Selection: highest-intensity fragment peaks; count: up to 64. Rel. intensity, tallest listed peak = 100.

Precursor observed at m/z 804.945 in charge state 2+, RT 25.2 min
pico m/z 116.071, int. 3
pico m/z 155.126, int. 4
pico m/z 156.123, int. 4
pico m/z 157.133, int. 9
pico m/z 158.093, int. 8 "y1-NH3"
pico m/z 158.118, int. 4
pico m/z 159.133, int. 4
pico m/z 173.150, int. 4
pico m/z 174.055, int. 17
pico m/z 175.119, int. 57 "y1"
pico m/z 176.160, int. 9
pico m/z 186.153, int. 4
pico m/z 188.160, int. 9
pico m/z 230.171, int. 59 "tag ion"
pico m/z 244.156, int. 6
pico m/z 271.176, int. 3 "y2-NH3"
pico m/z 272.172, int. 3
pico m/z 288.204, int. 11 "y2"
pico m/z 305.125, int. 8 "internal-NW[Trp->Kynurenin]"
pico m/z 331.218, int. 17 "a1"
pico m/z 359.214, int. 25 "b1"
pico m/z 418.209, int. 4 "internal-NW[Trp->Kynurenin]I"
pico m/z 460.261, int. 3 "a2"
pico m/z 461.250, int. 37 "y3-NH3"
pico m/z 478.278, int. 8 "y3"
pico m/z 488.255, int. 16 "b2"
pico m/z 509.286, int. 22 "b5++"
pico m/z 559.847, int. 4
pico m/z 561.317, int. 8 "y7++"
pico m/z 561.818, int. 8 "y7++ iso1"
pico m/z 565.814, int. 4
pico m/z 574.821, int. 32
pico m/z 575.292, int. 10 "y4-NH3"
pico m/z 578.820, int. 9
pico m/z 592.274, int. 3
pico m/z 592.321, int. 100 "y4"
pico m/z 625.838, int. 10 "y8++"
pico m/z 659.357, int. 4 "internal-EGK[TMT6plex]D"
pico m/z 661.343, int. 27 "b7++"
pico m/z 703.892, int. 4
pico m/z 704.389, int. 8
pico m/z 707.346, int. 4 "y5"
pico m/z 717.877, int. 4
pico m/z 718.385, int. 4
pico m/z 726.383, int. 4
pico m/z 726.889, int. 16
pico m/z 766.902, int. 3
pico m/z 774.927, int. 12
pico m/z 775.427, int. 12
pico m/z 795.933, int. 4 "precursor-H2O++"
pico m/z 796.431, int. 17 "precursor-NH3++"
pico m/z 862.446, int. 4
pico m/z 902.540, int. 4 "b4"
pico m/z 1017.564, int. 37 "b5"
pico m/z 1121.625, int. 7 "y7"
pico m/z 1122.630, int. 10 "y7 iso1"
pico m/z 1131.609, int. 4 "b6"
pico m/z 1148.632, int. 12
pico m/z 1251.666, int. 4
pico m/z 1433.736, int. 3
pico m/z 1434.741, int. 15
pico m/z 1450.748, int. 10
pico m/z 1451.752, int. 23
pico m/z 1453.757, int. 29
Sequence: [TMT6plex]-EEGK[TMT6plex]DNW[Trp->Kynurenin]IR
Probability correct: 90%
Modifications: a TMT 6/10/11-plex tag on the N-terminus, a TMT 6/10/11-plex tag on K4 and oxidation to kynurenine on W7; Chemical formula: C64[13C]8H115N17[15N]2O22; Monoisotopic mass: 1607.8673 Da; Intensity explained: 64%; Bond coverage: 7 of 8; From protein: Titin (Ttn, A2ASS6); Measured neutral mass: 1607.875 Da

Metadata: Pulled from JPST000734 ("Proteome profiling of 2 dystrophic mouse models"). The sample analysed here came from Mus musculus. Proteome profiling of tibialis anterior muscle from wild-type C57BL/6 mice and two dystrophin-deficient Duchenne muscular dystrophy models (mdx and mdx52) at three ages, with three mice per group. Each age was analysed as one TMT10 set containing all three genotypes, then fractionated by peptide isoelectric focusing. The sample: strain: C57BL/6 background; material: tibialis anterior muscle; health: mixed: healthy and Duchenne muscular dystrophy models; time: 80 weeks of age; multiplexed genotypes: wild type, mdx, mdx52 (3 mice each); fraction: IEF fraction 56. The digesting enzyme was trypsin. The spectra come from Q Exactive, and fragmentation was by HCD.